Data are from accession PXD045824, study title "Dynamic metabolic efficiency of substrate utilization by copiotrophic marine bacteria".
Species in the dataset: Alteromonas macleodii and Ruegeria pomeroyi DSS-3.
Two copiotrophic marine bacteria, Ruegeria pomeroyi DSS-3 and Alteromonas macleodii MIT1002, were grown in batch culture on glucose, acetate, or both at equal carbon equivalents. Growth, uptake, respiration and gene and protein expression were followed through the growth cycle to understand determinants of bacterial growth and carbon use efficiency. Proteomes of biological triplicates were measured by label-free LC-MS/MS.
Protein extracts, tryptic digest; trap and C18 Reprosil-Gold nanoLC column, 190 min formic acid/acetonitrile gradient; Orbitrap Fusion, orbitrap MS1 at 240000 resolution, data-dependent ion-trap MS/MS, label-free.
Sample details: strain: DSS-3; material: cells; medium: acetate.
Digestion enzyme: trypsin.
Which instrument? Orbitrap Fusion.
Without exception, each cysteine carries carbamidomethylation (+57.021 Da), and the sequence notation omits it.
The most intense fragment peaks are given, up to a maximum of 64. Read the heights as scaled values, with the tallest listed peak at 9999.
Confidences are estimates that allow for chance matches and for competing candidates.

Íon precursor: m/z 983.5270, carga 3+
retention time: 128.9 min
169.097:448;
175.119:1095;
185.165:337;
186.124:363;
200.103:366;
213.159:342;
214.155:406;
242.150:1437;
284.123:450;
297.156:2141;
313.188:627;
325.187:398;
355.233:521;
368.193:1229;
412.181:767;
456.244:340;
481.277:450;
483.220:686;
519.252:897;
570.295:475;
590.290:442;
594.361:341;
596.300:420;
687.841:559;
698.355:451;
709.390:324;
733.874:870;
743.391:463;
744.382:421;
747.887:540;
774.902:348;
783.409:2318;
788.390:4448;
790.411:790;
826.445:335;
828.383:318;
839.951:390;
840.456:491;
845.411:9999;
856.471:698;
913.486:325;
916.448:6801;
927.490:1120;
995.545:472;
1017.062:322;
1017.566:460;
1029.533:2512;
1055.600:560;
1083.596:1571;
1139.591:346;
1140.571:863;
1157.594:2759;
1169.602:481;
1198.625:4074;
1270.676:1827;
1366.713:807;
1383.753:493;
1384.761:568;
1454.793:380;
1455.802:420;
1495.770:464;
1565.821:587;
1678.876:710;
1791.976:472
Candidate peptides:
1. VDRLMQLGAVDPAQALIQLAGPTASQER - firm
PTMs: none
Explained intensity: 85%
Cleavages seen: 17 of 27
Species: Ruegeria pomeroyi
Precursor neutral mass: 2947.559 Da
Order not fixed by the main ion series: V1-Q6, A9-V10, P12-A13, P22-T23, S25-E27
Assigned peaks:
ion	m/z
internal-PA	169.097
y1	175.119
internal-AQ	200.103
internal-QL-CO	214.155
internal-QL	242.150
internal-DPA	284.123
internal-PAQ	297.156
internal-QAL	313.188
internal-LIQ	355.233
internal-PAQA	368.193
internal-DPAQ	412.181
internal-PAQAL	481.277
y4	519.252
y11-H2O^2+	570.295
y5	590.290
internal-PAQALI	594.361
b6	743.391
b14^2+	747.887
b15-NH3^2+	774.902
b15^2+	783.409
y7	788.390
y8-NH3	828.383
b16^2+	839.951
b16^2+ isotope	840.456
y8	845.411
b7	856.471
b8	913.486
y9	916.448
b19^2+	1017.062
b19^2+ isotope	1017.566
y10	1029.533
a10	1055.600
b10	1083.596
y11-NH3	1140.571
y11	1157.594
b11	1198.625
y12	1270.676
b13	1366.713
y13	1383.753
y13 isotope	1384.761
y14	1454.793
y14 isotope	1455.802
b15	1565.821
b17	1791.976